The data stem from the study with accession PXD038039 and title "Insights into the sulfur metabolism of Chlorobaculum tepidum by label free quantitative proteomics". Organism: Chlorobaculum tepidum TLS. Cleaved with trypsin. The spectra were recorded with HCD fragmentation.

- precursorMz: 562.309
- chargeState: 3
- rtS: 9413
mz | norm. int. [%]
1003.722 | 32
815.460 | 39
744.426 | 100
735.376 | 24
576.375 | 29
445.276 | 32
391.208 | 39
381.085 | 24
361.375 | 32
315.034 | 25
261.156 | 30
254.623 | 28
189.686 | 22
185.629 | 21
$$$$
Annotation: 261.156 [y3 +GGK] | 445.276 [y5 +LA] | 744.426 [y8 +GEL] | 815.460 [y9 +A]
Proposed peptides:
#1 LAVGDEITAAGELLAGGK	60%
#2 something else	40%
Precursor neutral mass: 1683.905 Da